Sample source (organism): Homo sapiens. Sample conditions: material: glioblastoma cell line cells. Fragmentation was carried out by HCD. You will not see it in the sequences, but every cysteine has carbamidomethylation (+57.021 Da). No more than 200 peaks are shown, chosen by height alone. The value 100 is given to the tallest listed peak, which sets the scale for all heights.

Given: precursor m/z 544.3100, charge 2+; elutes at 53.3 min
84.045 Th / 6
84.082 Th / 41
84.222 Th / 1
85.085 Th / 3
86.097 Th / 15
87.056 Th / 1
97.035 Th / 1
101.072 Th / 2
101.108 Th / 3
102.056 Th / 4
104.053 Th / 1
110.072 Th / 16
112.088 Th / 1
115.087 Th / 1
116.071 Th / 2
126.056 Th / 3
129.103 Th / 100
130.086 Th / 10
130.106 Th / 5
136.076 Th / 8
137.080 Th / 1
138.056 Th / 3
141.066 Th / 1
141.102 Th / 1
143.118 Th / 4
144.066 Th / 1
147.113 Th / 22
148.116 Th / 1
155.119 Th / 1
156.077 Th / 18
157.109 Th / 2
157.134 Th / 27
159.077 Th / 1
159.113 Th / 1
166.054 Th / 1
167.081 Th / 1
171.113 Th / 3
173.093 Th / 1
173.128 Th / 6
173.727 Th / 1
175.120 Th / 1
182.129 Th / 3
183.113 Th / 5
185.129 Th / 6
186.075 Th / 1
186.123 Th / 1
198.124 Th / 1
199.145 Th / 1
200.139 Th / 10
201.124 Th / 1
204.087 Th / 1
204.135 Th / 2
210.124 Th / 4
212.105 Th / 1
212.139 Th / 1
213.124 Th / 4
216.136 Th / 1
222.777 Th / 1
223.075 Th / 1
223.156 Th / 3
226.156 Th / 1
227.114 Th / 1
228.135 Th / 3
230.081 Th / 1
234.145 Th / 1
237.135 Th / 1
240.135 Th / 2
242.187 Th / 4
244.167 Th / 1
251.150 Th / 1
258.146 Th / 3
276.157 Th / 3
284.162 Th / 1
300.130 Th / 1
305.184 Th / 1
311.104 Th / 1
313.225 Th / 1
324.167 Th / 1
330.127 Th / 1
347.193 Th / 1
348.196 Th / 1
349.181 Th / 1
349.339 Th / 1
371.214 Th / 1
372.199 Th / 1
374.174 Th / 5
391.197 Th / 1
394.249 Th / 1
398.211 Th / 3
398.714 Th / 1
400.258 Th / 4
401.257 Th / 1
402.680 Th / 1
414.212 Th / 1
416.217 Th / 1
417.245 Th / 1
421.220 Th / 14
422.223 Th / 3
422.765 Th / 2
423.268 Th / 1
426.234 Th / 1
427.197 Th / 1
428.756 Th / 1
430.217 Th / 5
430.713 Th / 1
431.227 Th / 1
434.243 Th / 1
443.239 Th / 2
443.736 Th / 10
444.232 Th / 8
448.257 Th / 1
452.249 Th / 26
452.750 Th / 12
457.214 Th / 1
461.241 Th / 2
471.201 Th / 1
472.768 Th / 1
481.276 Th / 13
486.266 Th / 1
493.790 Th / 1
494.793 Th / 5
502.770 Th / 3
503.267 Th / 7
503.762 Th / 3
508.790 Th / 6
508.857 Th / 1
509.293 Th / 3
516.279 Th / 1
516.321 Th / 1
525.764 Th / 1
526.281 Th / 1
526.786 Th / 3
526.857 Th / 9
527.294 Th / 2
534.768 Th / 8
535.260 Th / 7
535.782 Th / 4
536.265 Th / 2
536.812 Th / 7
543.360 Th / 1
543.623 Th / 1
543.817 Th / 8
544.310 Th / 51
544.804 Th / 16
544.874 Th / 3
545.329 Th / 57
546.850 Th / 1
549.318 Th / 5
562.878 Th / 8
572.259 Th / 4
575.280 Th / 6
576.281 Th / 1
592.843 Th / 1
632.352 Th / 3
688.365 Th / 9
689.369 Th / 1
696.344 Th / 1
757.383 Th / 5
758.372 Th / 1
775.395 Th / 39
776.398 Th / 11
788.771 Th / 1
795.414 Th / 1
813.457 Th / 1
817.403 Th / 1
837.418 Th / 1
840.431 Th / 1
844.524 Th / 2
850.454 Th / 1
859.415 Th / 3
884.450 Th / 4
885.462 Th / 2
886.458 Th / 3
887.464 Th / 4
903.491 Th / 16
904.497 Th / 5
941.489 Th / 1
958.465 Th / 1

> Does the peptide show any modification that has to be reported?
No, none to report.

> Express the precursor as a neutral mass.
1086.605 Da, which is the difference m/z − 1.00728 multiplied by 2.

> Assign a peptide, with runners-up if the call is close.
ALKSINNAEK
Certainty: almost certain, 99%
Other possibilities: nothing close

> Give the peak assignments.
84.05 Imm-E-H2O; 84.08 Imm-K-NH3; 85.09 Imm-K-NH3 M+1; 86.10 Imm-L/I; 87.06 Imm-N; 101.11 Imm-K; 102.06 Imm-E; 129.10 y1-H2O; 130.09 y1-NH3; 130.11 y1-H2O M+1; 147.11 y1; 148.12 y1 M+1; 157.13 a2; 185.13 b2; 258.15 y2-H2O; 276.16 y2; 300.13 int NNA; 313.23 b3; 347.19 y3; 371.21 b7^2; 400.26 b4; 401.26 b4 M+1; 443.24 y8-H2O^2; 443.74 y8-NH3^2; 452.25 y8^2; 452.75 y8^2 M+1; 461.24 y4; 508.79 y9^2; 509.29 y9^2 M+1; 544.31 precursor^2; 575.28 y5; 576.28 y5 M+1; 688.37 y6; 689.37 y6 M+1; 757.38 y7-H2O; 758.37 y7-NH3; 775.40 y7; 776.40 y7 M+1; 886.46 y8-NH3; 903.49 y8; 904.50 y8 M+1

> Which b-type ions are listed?
b2, b3, b4 and b7.

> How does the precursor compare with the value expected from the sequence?
The mass error is +2.0 ppm, as the calculated m/z is 544.3089.

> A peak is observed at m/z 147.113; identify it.
m/z 147.113 is labelled y1, which refers to the last residue (K), charge 1+.